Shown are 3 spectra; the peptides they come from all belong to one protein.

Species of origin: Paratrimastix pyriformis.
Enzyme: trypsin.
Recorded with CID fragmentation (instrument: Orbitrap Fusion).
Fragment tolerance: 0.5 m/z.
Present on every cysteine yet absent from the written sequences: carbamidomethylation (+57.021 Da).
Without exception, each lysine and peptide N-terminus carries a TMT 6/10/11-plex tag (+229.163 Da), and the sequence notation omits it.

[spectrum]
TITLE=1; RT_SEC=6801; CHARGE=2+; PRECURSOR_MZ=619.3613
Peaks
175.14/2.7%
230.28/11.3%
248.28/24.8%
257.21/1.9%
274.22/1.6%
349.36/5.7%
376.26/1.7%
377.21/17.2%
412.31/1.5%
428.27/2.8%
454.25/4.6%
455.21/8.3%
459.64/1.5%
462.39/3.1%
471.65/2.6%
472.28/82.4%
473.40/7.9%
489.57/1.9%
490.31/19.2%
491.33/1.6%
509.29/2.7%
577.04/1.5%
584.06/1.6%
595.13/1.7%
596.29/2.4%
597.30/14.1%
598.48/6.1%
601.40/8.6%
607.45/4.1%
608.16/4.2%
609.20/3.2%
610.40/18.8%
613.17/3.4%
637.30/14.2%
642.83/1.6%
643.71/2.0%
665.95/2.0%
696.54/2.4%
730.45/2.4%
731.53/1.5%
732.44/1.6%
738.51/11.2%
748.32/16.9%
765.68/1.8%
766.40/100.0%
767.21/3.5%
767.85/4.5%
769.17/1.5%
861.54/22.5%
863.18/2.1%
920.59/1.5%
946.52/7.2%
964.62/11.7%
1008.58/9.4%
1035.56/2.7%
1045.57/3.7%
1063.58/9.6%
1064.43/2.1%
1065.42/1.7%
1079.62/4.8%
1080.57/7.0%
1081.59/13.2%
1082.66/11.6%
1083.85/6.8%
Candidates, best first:
1. FLFEPTVR [secure, 99%]
Assignments: 175.14: y1, 274.22: y2, 349.36: a1, 377.21: b1, 454.25: y4-H2O, 455.21: y4-NH3, 462.39: a2, 472.28: y4, 473.40: y4 isotope, 490.31: b2, 491.33: b2 isotope, 601.40: y5, 610.40: precursor-H2O^2, 637.30: b3, 730.45: y6-H2O, 731.53: y6-H2O isotope, 748.32: y6, 766.40: b4, 767.21: b4 isotope, 861.54: y7, 946.52: b6-H2O, 964.62: b6, 1035.56: a7, 1045.57: b7-H2O, 1063.58: b7, 1064.43: b7 isotope

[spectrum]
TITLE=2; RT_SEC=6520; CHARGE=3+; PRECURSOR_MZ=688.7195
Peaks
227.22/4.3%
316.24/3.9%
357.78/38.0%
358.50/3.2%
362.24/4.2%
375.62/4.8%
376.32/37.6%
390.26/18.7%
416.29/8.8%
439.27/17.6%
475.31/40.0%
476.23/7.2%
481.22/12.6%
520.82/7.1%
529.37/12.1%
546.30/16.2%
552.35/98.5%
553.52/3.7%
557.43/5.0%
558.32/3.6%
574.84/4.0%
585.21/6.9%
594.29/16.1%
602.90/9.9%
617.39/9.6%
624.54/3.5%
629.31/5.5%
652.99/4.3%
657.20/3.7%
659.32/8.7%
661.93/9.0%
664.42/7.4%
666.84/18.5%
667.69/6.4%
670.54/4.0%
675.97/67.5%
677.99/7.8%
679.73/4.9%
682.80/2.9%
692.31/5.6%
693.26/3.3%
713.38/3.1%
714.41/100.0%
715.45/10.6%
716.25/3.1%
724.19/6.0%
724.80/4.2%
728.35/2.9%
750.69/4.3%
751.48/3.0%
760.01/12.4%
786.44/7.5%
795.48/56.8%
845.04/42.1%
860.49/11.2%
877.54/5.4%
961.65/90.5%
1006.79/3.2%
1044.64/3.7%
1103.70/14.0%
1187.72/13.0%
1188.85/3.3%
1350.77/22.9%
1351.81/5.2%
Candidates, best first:
1. ADLYPATPEYPAAVK [secure, 99%]
Assignments: 357.78: y5^2, 376.32: y1, 416.29: b2, 439.27: y6^2, 475.31: y2, 476.23: y2 isotope, 481.22: b7^2, 520.82: b8-H2O^2, 529.37: b3, 546.30: y3, 552.35: y8^2, 602.90: y9^2, 617.39: y4, 664.42: a4, 666.84: b10-H2O^2, 675.97: b10^2, 692.31: b4, 693.26: b4 isotope, 714.41: y5, 715.45: y5 isotope, 786.44: b13-H2O^2, 795.48: b13^2, 845.04: b14^2, 860.49: b6, 877.54: y6, 961.65: b7, 1006.79: y7, 1103.70: y8, 1187.72: b9, 1188.85: b9 isotope, 1350.77: b10, 1351.81: b10 isotope

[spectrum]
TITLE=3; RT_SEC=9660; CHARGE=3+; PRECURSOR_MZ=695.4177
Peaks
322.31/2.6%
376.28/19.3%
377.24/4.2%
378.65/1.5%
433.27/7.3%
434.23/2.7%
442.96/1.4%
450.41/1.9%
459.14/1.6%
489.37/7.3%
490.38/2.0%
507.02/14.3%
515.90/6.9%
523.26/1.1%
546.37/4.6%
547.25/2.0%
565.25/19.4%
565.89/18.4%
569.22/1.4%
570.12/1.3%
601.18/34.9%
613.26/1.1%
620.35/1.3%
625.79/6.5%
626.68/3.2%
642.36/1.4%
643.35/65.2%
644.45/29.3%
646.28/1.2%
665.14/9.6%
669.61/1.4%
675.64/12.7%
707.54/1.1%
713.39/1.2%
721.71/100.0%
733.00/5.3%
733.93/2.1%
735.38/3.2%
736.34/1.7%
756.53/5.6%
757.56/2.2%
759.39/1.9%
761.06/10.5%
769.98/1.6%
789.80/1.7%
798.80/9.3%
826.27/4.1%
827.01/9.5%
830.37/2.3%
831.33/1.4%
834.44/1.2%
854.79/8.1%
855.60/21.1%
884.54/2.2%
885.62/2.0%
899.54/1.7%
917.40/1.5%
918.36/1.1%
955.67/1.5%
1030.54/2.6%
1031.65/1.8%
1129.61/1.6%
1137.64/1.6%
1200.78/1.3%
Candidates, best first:
1. TEDALASLVAQLPGLK [secure, 99%]
Assignments: 322.31: y4^2, 376.28: y1, 377.24: y1 isotope, 489.37: y2, 490.38: y2 isotope, 507.02: b8-H2O^2, 515.90: b8^2, 546.37: y3, 565.25: b9^2, 601.18: b10^2, 643.35: y4, 644.45: y4 isotope, 665.14: b11^2, 721.71: b12^2, 756.53: y5, 757.56: y5 isotope, 761.06: b13-H2O^2, 798.80: b14^2, 830.37: b6, 831.33: b6 isotope, 854.79: b15^2, 884.54: y6, 1030.54: b8, 1031.65: b8 isotope, 1129.61: b9

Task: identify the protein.
MYND-type domain-containing protein (PAPYR_369, A0ABQ8UVK3).

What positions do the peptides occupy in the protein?
FLFEPTVR (274-281), TEDALASLVAQLPGLK (367-382), ADLYPATPEYPAAVK (538-552).

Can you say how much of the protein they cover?
39/643 residues (6%).